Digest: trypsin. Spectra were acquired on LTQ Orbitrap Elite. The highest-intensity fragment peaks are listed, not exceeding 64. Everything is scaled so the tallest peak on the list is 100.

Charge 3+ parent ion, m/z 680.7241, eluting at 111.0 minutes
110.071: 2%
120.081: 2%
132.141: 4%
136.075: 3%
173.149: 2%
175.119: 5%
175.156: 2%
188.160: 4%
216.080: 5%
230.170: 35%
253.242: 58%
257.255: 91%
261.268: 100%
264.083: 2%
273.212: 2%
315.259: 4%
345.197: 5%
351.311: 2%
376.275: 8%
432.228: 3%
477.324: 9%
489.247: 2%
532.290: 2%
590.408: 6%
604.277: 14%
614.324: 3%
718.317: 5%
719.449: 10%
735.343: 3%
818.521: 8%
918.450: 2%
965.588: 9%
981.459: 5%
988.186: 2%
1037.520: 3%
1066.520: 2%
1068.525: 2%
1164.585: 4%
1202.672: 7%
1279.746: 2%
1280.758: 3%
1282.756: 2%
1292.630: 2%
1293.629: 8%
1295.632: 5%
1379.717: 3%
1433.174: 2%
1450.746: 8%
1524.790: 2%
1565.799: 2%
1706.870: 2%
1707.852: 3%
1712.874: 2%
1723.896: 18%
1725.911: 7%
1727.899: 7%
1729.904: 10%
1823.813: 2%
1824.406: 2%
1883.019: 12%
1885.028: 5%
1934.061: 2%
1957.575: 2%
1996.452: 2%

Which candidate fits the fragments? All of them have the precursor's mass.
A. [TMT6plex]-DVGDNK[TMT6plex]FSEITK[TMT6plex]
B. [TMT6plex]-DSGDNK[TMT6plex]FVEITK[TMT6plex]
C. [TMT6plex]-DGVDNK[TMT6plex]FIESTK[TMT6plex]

[TMT6plex]-DSGDNK[TMT6plex]FVEITK[TMT6plex], choice B.

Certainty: confident
Peaks accounted for: {"y1": 376.275, "y2": 477.324, "y3": 590.408, "y4": 719.449, "y5": 818.521, "y6": 965.588, "b1": 345.197, "b2": 432.228, "b3": 489.247, "b4": 604.277, "b5": 718.317, "b9": 1450.746, "imm. F": 120.081, "tag ion": 230.170}